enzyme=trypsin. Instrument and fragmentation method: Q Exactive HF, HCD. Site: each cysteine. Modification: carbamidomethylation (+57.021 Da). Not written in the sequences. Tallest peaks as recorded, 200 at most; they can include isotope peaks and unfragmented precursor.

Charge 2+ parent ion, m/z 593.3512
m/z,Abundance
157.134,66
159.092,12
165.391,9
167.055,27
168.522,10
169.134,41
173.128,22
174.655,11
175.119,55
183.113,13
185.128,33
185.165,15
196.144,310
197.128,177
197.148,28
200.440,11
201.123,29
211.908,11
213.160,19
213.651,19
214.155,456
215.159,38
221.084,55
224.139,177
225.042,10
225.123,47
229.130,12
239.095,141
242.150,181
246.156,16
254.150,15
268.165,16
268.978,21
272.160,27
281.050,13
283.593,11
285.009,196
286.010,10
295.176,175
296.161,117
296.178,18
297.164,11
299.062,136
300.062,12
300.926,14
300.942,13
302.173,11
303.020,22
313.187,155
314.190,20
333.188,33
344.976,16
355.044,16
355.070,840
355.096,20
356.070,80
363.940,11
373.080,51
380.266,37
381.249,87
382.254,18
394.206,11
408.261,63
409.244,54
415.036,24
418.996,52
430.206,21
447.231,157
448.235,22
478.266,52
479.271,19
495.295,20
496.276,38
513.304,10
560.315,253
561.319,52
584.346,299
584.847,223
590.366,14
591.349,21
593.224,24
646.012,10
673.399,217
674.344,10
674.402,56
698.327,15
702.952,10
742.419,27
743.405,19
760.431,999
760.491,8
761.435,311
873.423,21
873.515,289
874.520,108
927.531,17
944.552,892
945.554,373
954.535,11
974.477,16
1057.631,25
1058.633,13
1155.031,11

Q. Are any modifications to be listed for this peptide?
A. Nope.

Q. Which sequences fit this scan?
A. QIAISLINSAR
How sure: very high

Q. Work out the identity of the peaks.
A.
y7	760.431
y9	944.552
a2	214.155
y9 isotope	945.554
y7 isotope	761.435
precursor-H2O²⁺	584.346
y8	873.515
y5	560.315
precursor-H2O²⁺ isotope	584.847
y6	673.399
b2	242.150
b2-H2O	224.139
b3-H2O	295.176
y4	447.231
b3	313.187
b3-NH3	296.161
y8 isotope	874.520
int IA-CO	157.134
b4-H2O	408.261
y6 isotope	674.402
y1	175.119
b4-NH3	409.244
y5 isotope	561.319
b2-NH3	225.123
a2 isotope	215.159
b5-NH3	496.276
int IA	185.128
y3	333.188
int IS	201.123
y7-H2O	742.419
int AIS	272.160
y10	1057.631
int IS-CO	173.128
y4 isotope	448.235
y4-NH3	430.206
b3 isotope	314.190
b5-H2O	495.295
y7-NH3	743.405
b3-H2O isotope	296.178
y9-NH3	927.531
y2	246.156
int AIS-H2O	254.150
int IS-H2O	183.113
y10 isotope	1058.633
y2-NH3	229.130
b3-NH3 isotope	297.164
b5	513.304

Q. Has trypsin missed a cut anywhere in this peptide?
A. Zero missed sites.

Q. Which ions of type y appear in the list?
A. y1, y2, y3, y4, y5, y6, y7, y8, y9 and y10.

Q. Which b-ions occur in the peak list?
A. b2, b3 and b5.

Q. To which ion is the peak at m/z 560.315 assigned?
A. The peak at m/z 560.315 belongs to y5, i.e. the last 5 residues (INSAR), charge 1+.